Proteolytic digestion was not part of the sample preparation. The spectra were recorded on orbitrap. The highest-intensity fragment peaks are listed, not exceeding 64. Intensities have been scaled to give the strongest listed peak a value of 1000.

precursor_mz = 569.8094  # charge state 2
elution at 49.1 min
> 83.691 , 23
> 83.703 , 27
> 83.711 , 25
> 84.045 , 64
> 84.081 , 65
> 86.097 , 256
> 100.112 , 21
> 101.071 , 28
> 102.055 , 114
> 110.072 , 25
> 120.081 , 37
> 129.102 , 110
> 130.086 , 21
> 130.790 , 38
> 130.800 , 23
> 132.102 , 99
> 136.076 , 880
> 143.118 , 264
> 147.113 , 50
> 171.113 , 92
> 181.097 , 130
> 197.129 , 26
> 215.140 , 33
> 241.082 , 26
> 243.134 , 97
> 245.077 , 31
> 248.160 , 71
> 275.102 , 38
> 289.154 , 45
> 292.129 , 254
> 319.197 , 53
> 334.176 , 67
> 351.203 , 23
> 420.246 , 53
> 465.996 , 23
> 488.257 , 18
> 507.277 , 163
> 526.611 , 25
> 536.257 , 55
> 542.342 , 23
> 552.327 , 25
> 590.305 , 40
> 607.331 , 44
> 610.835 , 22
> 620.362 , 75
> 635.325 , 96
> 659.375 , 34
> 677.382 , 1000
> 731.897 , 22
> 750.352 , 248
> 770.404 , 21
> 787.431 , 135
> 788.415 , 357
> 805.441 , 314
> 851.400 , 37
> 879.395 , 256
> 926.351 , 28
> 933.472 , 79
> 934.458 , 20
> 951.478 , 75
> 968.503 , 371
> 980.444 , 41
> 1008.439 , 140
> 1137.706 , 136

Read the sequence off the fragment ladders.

The neutral mass is 1137.604 Da for the 2+ precursor at m/z 569.8094.

Take water plus a proton (19.018) as the start and read the y series from the C-terminus:
y1 147.113: +128.095 = K
y2 248.160: +101.047 = T
y3 319.197: +71.037 = A
y4 420.246: +101.049 = T
y5 507.277: +87.031 = S
y6 620.362: +113.085 = L/I
y7 677.382: +57.020 = G
y8 805.441: +128.059 = Q
y9 968.503: +163.062 = Y
What remains between the final y ion and the whole peptide (MH+)? 170.11 = a mass that would fit A + V, or G + L/I

In the b series, reading runs from the N-terminus and begins at a proton (1.007):
b2 171.113: +170.106 = a mass that would fit A + V, or G + L/I
b3 334.176: +163.063 = Y

That gives [gap 170.106]YQGLSTATK; these steps do not settle the rest. Mass does not tell L from I, so L stands for either.

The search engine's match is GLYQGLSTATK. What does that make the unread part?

170.106: GL, 170.106 by calculation
Its calculated mass is 1137.603 Da, and the precursor gives 1137.604.

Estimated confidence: 99%
Marked peaks:
677.38 y7
136.08 immonium Y
968.50 y9
788.42 y8-17
805.44 y8
143.12 a2
86.10 immonium L/I
292.13 internal YQ
507.28 y5
787.43 y8-18
129.10 y1-18
171.11 b2
620.36 y6
951.48 y9-17
248.16 y2
334.18 b3
84.08 immonium K-17
84.05 immonium Q-17
319.20 y3
420.25 y4
147.11 y1
659.38 y7-18
101.07 immonium Q
130.09 y1-17